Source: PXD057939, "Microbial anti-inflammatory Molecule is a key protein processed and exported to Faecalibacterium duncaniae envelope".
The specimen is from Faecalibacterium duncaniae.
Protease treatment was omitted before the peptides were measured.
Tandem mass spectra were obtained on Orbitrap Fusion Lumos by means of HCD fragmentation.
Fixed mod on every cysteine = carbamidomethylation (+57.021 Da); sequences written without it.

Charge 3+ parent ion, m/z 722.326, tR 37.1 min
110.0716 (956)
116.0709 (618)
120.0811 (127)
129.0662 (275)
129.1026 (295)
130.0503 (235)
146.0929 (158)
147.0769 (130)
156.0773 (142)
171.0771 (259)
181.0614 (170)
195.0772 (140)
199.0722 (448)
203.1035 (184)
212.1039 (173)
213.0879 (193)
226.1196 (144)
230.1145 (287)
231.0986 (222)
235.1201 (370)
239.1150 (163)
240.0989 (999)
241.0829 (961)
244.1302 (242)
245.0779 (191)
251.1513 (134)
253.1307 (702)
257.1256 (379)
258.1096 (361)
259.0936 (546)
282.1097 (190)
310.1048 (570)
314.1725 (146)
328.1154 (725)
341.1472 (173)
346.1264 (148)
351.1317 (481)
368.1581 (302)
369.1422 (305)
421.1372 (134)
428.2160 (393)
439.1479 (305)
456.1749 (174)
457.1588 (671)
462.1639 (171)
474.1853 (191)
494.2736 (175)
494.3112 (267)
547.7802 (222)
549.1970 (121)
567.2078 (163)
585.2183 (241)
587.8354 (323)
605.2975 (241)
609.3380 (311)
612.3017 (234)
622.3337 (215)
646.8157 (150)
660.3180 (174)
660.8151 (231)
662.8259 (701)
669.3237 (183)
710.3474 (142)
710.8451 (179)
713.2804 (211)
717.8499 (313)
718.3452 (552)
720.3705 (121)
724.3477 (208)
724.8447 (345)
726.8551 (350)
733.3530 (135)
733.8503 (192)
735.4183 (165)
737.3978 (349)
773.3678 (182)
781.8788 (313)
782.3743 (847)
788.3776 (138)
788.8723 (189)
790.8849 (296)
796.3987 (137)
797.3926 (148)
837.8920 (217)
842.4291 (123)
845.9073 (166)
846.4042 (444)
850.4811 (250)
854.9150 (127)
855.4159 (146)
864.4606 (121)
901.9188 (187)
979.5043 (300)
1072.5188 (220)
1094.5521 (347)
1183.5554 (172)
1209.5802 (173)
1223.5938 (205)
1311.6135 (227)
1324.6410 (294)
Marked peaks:
m/z 116.0709: y1 +P
m/z 253.1307: y2 +H
m/z 494.3112: y4 +KI
m/z 609.3380: y5 +D
m/z 737.3978: y6 +Q
m/z 850.4811: y7 +L
m/z 1094.5521: y9 +DE
m/z 547.7802: y9(2+)
m/z 1223.5938: y10 +E
m/z 612.3017: y10(2+)
m/z 1324.6410: y11 +T
m/z 662.8259: y11(2+)
m/z 726.8551: y12(2+) +Q
m/z 790.8849: y13(2+) +Q
m/z 854.9150: y14(2+) +Q
m/z 199.0722: b2 +(pyro)-QS
m/z 328.1154: b3 +E
m/z 457.1588: b4 +E
m/z 585.2183: b5 +Q
m/z 713.2804: b6 +Q
m/z 235.1201: y2-H2O
m/z 720.3705: y6-NH3
m/z 717.8499: y12-H2O(2+)
m/z 718.3452: y12-NH3(2+)
m/z 781.8788: y13-H2O(2+)
m/z 782.3743: y13-NH3(2+)
m/z 845.9073: y14-H2O(2+)
m/z 846.4042: y14-NH3(2+)
m/z 181.0614: b2-H2O
m/z 310.1048: b3-H2O
m/z 439.1479: b4-H2O
m/z 567.2078: b5-H2O
m/z 171.0771: a2
m/z 203.1035: TE-CO internal
m/z 212.1039: QT-H2O internal
m/z 213.0879: TE-H2O internal
m/z 230.1145: QT internal
m/z 231.0986: TE internal
m/z 240.0989: EQ-H2O internal
m/z 241.0829: EE-H2O internal
m/z 244.1302: DK internal
m/z 245.0779: ED internal
m/z 251.1513: IH internal
m/z 257.1256: QQ internal
m/z 258.1096: EQ internal
m/z 259.0936: EE internal
m/z 346.1264: SEE internal
m/z 474.1853: SEEQ internal
m/z 494.2736: DKIH internal
m/z 110.0716: H immonium
m/z 855.4159: y14(2+) isotope
Match: (pyro)-QSEEQQQTEDELQDKIHP, near certain, 99%
Intensity explained: 66%
Protein's organism: Bos taurus
Neutral mass: 2163.956 Da
Order not shown by the fragments: Q1-S2, D10-E11, K15-I16